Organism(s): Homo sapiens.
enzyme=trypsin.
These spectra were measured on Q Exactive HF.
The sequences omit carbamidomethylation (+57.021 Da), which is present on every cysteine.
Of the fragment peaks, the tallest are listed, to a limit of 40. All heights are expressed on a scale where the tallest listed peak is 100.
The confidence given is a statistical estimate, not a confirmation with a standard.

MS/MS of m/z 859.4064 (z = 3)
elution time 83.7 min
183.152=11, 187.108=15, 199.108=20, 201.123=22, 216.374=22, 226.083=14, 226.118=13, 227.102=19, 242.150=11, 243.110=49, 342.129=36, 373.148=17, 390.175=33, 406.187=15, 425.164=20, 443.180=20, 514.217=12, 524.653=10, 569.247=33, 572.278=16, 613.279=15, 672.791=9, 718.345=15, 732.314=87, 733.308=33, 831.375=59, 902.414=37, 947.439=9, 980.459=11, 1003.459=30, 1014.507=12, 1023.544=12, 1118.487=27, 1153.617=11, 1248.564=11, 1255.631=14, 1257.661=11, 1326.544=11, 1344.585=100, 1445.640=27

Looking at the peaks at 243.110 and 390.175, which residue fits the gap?
It works out to 147.065, which fits phenylalanine (F) (residue mass 147.068).

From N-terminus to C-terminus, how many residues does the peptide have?
A total of 22 residues.

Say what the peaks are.
406.187 y3+, 569.247 y4+, 732.314 y5+, 831.375 y6+, 902.414 y7+, 1003.459 y8+, 1118.487 y9+, 1344.585 y11+, 672.791 y11++, 1445.640 y12+, 243.110 b2+, 390.175 b3+, 718.345 b6+, 226.083 b2-NH3+, 373.148 b3-NH3+, 572.278 b5-H2O+, 1014.507 b9-H2O+, 187.108 internal SV, 199.108 internal TP, 201.123 internal SL, 227.102 internal PE, 242.150 internal LQ, 342.129 internal PED, 613.279 internal PEDTAV

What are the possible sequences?
NQFSLQLNSVTPEDTAVYYCAR [confident, 99%]

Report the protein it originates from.
Immunoglobulin heavy variable 6-1 (IGHV6-1, A0A0B4J1U7), residues 100 to 121.